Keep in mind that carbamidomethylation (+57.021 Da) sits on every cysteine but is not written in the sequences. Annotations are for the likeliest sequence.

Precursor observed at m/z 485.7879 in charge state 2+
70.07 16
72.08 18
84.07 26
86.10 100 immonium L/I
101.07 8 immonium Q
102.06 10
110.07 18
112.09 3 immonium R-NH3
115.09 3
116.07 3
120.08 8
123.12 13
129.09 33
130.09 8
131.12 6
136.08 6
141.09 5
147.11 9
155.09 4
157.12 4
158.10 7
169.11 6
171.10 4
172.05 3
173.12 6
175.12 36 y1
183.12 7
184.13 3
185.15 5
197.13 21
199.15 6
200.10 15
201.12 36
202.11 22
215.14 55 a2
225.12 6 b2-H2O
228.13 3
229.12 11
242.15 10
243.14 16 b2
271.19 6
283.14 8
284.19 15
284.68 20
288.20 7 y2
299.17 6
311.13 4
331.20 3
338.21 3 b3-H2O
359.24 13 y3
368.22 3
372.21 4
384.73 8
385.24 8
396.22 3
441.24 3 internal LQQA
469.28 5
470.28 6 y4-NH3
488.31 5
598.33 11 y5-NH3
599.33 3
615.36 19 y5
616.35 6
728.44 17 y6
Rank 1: EILQQALR (prob. 0.98)
Elemental formula: C42H75N13O13; Theoretical neutral mass: 969.5607 Da; Explained intensity: 40%; Backbone bonds with an ion: 5 of 7; Measured neutral mass: 969.561 Da; Order taken from the database: E1-I2

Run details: The sample was sourced from Mus musculus. Retina lysates in T-PER, SDS-PAGE with lanes cut into 3 fractions, in-gel trypsin digestion; nano-LC on a C18 column coupled to a Q Exactive HF-X, top-18 data-dependent MS2. Conditions of this sample: strain: C57BL/6J; material: retina; extract: global proteome (no glycan enrichment). Proteins were digested with trypsin.